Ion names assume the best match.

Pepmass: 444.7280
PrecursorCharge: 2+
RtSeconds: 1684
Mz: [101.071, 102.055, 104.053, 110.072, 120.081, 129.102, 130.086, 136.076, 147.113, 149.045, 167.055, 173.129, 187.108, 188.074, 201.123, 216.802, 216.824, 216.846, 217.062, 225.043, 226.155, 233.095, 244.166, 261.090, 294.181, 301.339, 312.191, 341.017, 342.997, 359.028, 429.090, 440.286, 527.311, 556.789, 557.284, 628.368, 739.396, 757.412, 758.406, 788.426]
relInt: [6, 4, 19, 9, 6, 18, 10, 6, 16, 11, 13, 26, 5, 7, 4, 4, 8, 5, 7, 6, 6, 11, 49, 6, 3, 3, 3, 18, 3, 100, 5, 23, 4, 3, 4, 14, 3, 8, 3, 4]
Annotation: 102.055: imm(E), 104.053: imm(M), 129.102: y1-H2O, 130.086: y1-NH3, 147.113: y1, 233.095: a2, 261.090: b2, 294.181: internal PPV, 440.286: y4, 527.311: y5, 628.368: y6, 739.396: y7-H2O, 757.412: y7
Peptide call: METSPPVK
How sure: fairly confident
Lower-ranked matches: METSPVPK, doubtful
The peaks leave doubt about the order of one residue pair.
Elemental formula: C38H65N9O13S; Calculated mass: 887.4423 Da; Precursor error: -0.9 ppm; Explained intensity: 30%; Bonds covered: 5 of 7; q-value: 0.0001; Protein match: Versican core protein (Vcan, Q62059); Precursor neutral mass: 887.441 Da; Order not shown by the fragments: P5-V7

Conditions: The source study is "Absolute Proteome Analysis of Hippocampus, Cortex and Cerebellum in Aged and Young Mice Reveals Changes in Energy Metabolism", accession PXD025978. Species sampled: Mus musculus. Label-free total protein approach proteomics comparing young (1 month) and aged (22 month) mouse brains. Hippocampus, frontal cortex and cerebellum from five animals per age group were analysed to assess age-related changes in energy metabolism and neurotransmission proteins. Experimental condition: strain: C57BL/10J; extract: SDS lysate, MED FASP LysC and trypsin digest. The sample was digested using trypsin. The instrument in this experiment was Q Exactive HF; ions were fragmented by HCD.